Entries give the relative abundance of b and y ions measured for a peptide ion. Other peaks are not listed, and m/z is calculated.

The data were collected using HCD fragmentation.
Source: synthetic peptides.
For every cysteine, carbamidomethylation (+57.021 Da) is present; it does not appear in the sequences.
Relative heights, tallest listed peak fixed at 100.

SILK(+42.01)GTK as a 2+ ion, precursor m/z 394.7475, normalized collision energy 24
```
201.123, int 21 [b2]
248.160, int 1 [y2]
294.689, int 8 [y5 2+]
305.182, int 10 [y3]
314.207, int 1 [b3]
351.231, int 3 [y6 2+]
475.287, int 16 [y4]
588.372, int 100 [y5]
701.456, int 2 [y6]
```

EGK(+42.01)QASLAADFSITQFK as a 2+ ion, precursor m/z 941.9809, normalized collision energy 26
```
147.113, int 9 [y1]
294.181, int 6 [y2]
357.177, int 39 [b3]
422.240, int 5 [y3]
485.235, int 7 [b4]
523.287, int 33 [y4]
556.273, int 7 [b5]
723.404, int 20 [y6]
756.389, int 7 [b7]
870.472, int 22 [y7]
898.463, int 6 [b9]
985.499, int 30 [y8]
1056.536, int 71 [y9]
1127.573, int 100 [y10]
1240.657, int 43 [y11]
1327.689, int 84 [y12]
1398.726, int 54 [y13]
1526.785, int 28 [y14]
```

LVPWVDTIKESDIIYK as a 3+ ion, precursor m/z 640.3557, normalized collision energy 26
```
147.113, int 2 [y1]
213.160, int 15 [b2]
310.176, int 6 [y2]
526.811, int 4 [b9 2+]
536.344, int 4 [y4]
605.340, int 4 [y10 2+]
662.853, int 2 [y11 2+]
712.388, int 17 [y12 2+]
805.427, int 13 [y13 2+]
853.954, int 100 [y14 2+]
867.446, int 6 [y7]
995.541, int 4 [y8]
```

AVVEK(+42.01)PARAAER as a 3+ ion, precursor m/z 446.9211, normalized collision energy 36
```
171.113, int 19 [b2]
175.119, int 25 [y1]
270.181, int 1 [b3]
375.199, int 2 [y3]
385.717, int 20 [y7 2+]
399.224, int 5 [b4]
446.236, int 5 [y4]
470.770, int 50 [y8 2+]
535.291, int 55 [y9 2+]
584.825, int 100 [y10 2+]
634.359, int 4 [y11 2+]
770.427, int 3 [y7]
```

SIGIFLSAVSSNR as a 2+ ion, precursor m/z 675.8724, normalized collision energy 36
```
175.119, int 11 [y1]
201.123, int 45 [b2]
258.145, int 72 [b3]
289.162, int 2 [y2]
371.229, int 7 [b4]
376.194, int 6 [y3]
463.226, int 19 [y4]
518.297, int 6 [b5]
562.294, int 17 [y5]
633.331, int 25 [y6]
720.363, int 79 [y7]
833.448, int 53 [y8]
980.516, int 100 [y9]
1093.600, int 5 [y10]
1150.621, int 39 [y11]
```

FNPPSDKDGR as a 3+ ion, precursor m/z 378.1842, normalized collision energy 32
```
175.119, int 26 [y1]
232.140, int 71 [y2]
238.135, int 4 [y4 2+]
262.119, int 17 [b2]
295.648, int 2 [y5 2+]
339.164, int 12 [y6 2+]
347.167, int 22 [y3]
387.691, int 100 [y7 2+]
436.217, int 81 [y8 2+]
475.262, int 22 [y4]
493.239, int 2 [y9 2+]
590.289, int 14 [y5]
677.321, int 36 [y6]
774.374, int 61 [y7]
```

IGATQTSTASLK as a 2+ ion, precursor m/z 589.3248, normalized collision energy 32
```
147.113, int 12 [y1]
171.113, int 68 [b2]
242.150, int 34 [b3]
260.197, int 7 [y2]
343.198, int 9 [b4]
347.229, int 19 [y3]
468.753, int 8 [y9 2+]
519.314, int 13 [y5]
572.304, int 1 [b6]
606.346, int 41 [y6]
707.393, int 100 [y7]
835.452, int 52 [y8]
936.500, int 56 [y9]
1007.537, int 24 [y10]
1064.558, int 88 [y11]
```

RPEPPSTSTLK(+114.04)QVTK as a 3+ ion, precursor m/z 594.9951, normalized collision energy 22
```
147.113, int 34 [y1]
248.160, int 36 [y2]
289.158, int 4 [b5 2+]
347.229, int 9 [y3]
383.204, int 21 [b3]
415.758, int 22 [y6 2+]
426.714, int 5 [b8 2+]
466.282, int 31 [y7 2+]
475.287, int 35 [y4]
477.238, int 11 [b9 2+]
480.257, int 11 [b4]
509.798, int 22 [y8 2+]
533.780, int 11 [b10 2+]
560.322, int 18 [y9 2+]
577.309, int 32 [b5]
654.849, int 29 [b11 2+]
664.341, int 23 [b6]
700.891, int 10 [y12 2+]
717.425, int 100 [y5]
718.878, int 18 [b12 2+]
765.389, int 33 [b7]
768.412, int 50 [b13 2+]
818.936, int 46 [b14 2+]
830.509, int 47 [y6]
852.421, int 23 [b8]
931.557, int 28 [y7]
953.469, int 28 [b9]
1018.589, int 18 [y8]
1066.553, int 17 [b10]
1206.669, int 5 [y10]
```

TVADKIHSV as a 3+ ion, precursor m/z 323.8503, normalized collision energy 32
```
118.086, int 31 [y1]
201.123, int 21 [b2]
205.118, int 49 [y2]
292.182, int 7 [y5 2+]
342.177, int 100 [y3]
349.695, int 22 [y6 2+]
385.214, int 19 [y7 2+]
455.261, int 22 [y4]
583.356, int 23 [y5]
698.383, int 20 [y6]
769.420, int 18 [y7]
```

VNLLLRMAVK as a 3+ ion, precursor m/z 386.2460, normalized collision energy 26
```
147.113, int 32 [y1]
214.119, int 20 [b2]
246.181, int 11 [y2]
359.226, int 23 [y6 2+]
415.768, int 31 [y7 2+]
472.310, int 61 [y8 2+]
529.331, int 100 [y9 2+]
717.444, int 19 [y6]
830.528, int 28 [y7]
911.549, int 13 [b8]
```

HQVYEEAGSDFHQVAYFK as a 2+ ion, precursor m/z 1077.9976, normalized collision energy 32
```
147.113, int 8 [y1]
266.125, int 100 [b2]
294.181, int 17 [y2]
365.193, int 45 [b3]
457.245, int 19 [y3]
528.282, int 36 [y4]
627.350, int 17 [y5]
632.267, int 2 [b11 2+]
657.299, int 14 [b5]
700.797, int 15 [b12 2+]
755.409, int 14 [y6]
764.826, int 53 [b13 2+]
786.342, int 16 [b6]
814.373, int 36 [y14 2+]
849.879, int 52 [b15 2+]
857.379, int 12 [b7]
892.468, int 14 [y7]
895.905, int 4 [y15 2+]
914.400, int 3 [b8]
931.411, int 17 [b16 2+]
945.439, int 4 [y16 2+]
1004.945, int 7 [b17 2+]
1009.468, int 5 [y17 2+]
1039.536, int 19 [y8]
1116.459, int 16 [b10]
1154.563, int 5 [y9]
1241.595, int 6 [y10]
1263.528, int 28 [b11]
1298.616, int 23 [y11]
1369.654, int 17 [y12]
1400.587, int 11 [b12]
1498.696, int 16 [y13]
1528.645, int 10 [b13]
1627.714, int 22 [b14]
1698.751, int 7 [b15]
1790.802, int 26 [y15]
1889.870, int 28 [y16]
```

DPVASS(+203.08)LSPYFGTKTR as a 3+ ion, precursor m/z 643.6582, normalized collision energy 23
```
213.087, int 38 [b2]
312.155, int 85 [b3]
383.193, int 100 [b4]
470.225, int 52 [b5]
485.261, int 12 [y8 2+]
528.777, int 31 [y9 2+]
562.331, int 15 [y5]
585.319, int 9 [y10 2+]
709.399, int 11 [y6]
730.375, int 38 [y11 2+]
773.891, int 51 [y12 2+]
809.410, int 78 [y13 2+]
858.944, int 13 [y14 2+]
969.515, int 62 [y8]
1056.547, int 55 [y9]
```

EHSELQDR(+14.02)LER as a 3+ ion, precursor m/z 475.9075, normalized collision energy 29
```
175.119, int 5 [y1]
267.109, int 12 [b2]
294.185, int 8 [y4 2+]
415.728, int 3 [y6 2+]
417.246, int 2 [y3]
472.270, int 11 [y7 2+]
536.791, int 14 [y8 2+]
580.307, int 100 [y9 2+]
648.836, int 2 [y10 2+]
```